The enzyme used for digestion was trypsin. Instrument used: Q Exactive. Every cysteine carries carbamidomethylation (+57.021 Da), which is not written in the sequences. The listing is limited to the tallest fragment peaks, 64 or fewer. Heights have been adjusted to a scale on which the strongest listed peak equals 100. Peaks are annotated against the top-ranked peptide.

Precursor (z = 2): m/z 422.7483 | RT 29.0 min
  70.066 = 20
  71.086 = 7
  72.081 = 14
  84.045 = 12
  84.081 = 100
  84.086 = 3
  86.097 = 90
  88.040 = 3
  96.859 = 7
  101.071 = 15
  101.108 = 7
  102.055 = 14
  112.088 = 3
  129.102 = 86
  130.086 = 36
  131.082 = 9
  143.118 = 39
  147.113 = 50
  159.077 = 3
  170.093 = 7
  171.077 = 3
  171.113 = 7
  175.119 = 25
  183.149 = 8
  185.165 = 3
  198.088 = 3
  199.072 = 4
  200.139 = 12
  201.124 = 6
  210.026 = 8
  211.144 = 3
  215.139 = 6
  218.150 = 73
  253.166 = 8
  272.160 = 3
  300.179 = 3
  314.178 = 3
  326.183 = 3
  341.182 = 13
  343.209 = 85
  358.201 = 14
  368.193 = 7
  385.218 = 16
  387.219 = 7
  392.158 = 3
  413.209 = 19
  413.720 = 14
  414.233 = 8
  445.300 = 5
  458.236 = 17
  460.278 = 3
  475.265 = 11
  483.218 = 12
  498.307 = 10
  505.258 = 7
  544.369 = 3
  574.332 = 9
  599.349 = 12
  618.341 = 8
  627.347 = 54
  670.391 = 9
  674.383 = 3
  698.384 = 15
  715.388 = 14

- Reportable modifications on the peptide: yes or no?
  Nope.

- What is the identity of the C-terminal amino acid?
  It is lysine (K).

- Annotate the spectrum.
  84.045 immonium E-H2O
84.081 immonium K-NH3
86.097 immonium L/I
88.040 immonium D
101.108 immonium K
102.055 immonium E
112.088 immonium R-NH3
129.102 y1-H2O
130.086 y1-NH3
147.113 y1
200.139 y2-H2O
201.124 y2-NH3
218.150 y2
253.166 b2-NH3
314.178 b5^2
341.182 b6-NH3^2
368.193 b3-NH3
385.218 b3
414.233 p-NH3^2
460.278 y4
498.307 b4
599.349 a5
627.347 b5
670.391 a6
698.384 b6

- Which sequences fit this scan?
  IRDIEAK, good, 85%

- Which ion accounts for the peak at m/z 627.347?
  At m/z 627.347: b5, corresponding to the first 5 residues (IRDIE), charge 1+.

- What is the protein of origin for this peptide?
  Transcription elongation factor GreA (greA, Q9HV46), residues 62 to 68.

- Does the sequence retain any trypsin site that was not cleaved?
  1: after R2.